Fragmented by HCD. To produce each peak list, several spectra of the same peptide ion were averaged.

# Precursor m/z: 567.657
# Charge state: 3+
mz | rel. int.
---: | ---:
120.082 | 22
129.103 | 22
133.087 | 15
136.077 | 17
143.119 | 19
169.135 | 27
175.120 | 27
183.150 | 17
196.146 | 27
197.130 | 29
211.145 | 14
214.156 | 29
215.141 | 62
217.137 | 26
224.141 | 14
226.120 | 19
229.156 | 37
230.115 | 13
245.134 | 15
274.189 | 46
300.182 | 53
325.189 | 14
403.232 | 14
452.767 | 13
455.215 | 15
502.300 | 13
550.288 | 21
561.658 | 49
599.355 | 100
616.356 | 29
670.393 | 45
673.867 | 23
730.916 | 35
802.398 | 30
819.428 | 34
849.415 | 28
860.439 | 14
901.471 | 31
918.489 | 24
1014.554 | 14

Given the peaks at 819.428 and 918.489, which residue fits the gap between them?
gap=99.061; residue=valine (V); residue mass=99.068

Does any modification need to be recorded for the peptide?
Yes: a sodium ion in place of a proton on D7.

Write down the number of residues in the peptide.
Length: 15 residues.

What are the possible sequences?
QILDVLDVIAPVEVR, carrying a sodium ion in place of a proton (+21.982 Da) at an undetermined site
ID confidence: high, 99%

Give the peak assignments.
int PV-CO at 169.135 | y1 at 175.120 | int PV at 197.130 | a2 at 214.156 | b2-H2O at 224.141 | y2 at 274.189 | y5 2+ at 300.182 | y3 at 403.232 | y4 at 502.300 | prec-H2O 3+ at 561.658 | y5 at 599.355 | y11 2+ at 616.356 | y6 at 670.393 | y12 2+ at 673.867 | b7-NH3 at 802.398 | b7 at 819.428 | b8-NH3 at 901.471 | b8 at 918.489 | b9-NH3 at 1014.554

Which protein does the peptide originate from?
Uncharacterized protein YecJ (yecJ, P0AD10), residues 24 to 38.

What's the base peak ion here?
The m/z 599.355 peak is y5, meaning the last 5 residues (PVEVR), charge 1+.

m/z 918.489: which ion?
The ion b8 gives the peak at m/z 918.489; it corresponds to the first 8 residues (QILDVLDV), charge 1+.